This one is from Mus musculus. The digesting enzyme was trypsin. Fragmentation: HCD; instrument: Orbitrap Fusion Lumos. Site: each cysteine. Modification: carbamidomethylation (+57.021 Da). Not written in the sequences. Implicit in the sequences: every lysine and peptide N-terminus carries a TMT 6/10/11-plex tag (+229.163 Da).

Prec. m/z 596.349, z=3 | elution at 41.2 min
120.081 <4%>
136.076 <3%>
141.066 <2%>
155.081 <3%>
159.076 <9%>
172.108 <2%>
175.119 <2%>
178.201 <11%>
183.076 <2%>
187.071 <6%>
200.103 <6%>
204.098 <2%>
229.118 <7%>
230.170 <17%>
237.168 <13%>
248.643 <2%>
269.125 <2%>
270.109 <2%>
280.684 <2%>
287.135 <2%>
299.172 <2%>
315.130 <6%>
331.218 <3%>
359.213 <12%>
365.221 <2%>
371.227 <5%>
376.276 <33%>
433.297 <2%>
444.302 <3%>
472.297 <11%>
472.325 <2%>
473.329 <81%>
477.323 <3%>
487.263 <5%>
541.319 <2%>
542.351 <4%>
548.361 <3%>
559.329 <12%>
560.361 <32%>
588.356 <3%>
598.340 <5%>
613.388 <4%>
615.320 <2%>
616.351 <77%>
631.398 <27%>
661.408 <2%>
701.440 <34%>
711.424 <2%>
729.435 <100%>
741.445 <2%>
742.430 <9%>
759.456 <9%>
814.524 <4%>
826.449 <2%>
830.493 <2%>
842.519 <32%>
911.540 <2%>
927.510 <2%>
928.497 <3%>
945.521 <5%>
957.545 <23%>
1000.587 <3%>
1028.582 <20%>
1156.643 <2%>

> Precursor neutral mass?
Neutral mass = 3 × (m/z − 1.00728) = 1786.025 Da.

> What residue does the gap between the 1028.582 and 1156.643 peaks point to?
The gap equals 128.061 and corresponds to glutamine (Q), which has a residue mass of 128.059.

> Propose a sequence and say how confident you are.
EISGIIN(deam)AQASPK
Posterior probability: 99%

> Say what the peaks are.
729.44,b5
473.33,y2
616.35,b4
701.44,a5
376.28,y1
842.52,b6
560.36,y3
631.40,y4
957.55,b7
1028.58,b8
230.17,tag ion
237.17,y2++
559.33,b3
359.21,b1
472.30,b2
759.46,y5
159.08,int AS
742.43,y5-NH3
229.12,int IN(deam)
315.13,int N(deam)AQ
187.07,int N(deam)A
200.10,int AQ
598.34,b4-H2O
371.23,y5-H2O++
945.52,y7
613.39,y4-H2O
542.35,y3-H2O
814.52,a6
1000.59,a8
444.30,a2
588.36,a4
331.22,a1
928.50,y7-NH3
172.11,int AQ-CO
711.42,b5-H2O
269.13,int QAS-H2O
280.68,y3++
741.45,y5-H2O
287.14,int QAS
830.49,y6
927.51,y7-H2O
141.07,int AS-H2O
541.32,b3-H2O
1156.64,b9

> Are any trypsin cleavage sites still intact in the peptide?
No missed sites.

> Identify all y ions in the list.
y1, y2, y3, y4, y5, y6 and y7.